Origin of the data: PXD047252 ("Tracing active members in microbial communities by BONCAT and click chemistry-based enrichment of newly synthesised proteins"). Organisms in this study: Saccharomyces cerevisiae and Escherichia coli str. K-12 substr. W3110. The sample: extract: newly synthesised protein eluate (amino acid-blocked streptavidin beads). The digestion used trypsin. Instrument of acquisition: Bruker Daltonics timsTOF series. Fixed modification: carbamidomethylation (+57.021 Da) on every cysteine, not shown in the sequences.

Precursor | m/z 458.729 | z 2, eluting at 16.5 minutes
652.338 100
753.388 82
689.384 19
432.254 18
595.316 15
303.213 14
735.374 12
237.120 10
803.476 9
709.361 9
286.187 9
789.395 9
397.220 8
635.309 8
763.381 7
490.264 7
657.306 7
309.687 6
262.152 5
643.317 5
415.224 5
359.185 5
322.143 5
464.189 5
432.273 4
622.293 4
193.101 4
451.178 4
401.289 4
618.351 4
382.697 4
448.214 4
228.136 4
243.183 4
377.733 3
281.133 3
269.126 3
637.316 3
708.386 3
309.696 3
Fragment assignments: 303.21 is y2 | 432.25 is y3 | 595.32 is y4 | 652.34 is y5 | 753.39 is y6 | 322.14 is b3 | 286.19 is y2-NH3 | 415.22 is y3-NH3 | 635.31 is y5-NH3 | 735.37 is y6-H2O | 237.12 is a2 | 451.18 is internal TGYE
Leading candidate: YTGYEKR
Confidence: very strong
Modified residues: none; Chemical formula: C41H61N11O13; Monoisotopic mass: 915.4450 Da; Share of listed intensity explained: 64%; Bond coverage: 5 of 6; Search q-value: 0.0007; Protein match: Citrate synthase (gltA, P0ABH7); Organism: Escherichia coli; Neutral mass: 915.443 Da; Stretches of unproven order: K6-R7